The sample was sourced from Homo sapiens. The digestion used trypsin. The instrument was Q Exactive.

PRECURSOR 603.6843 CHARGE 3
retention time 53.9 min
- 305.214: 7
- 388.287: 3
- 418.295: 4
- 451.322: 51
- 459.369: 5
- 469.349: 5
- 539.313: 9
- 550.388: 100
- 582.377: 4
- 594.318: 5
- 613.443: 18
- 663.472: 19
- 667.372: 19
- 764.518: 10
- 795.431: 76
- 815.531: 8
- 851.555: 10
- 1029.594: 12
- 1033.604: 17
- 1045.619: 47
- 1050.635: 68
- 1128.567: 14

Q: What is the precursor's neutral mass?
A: Multiplying (m/z − 1.00728) by 3 gives a neutral mass of 1808.031 Da.

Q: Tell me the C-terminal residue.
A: Lysine [K].

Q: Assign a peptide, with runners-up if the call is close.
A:
1) [TMTpro]-FSQQYSTIVK[TMTpro]	99%

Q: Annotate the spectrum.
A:
- 305.214: cleaved tag
- 451.322: y1
- 539.313: b2
- 550.388: y2
- 663.472: y3
- 667.372: b3
- 764.518: y4
- 795.431: b4
- 851.555: y5
- 1128.567: b7-H2O

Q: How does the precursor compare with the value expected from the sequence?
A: Error -1.0 ppm vs. calculated m/z 603.6849.

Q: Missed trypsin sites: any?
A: Zero.

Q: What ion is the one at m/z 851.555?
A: m/z 851.555 is y5: the last 5 residues (STIVK), charge 1+.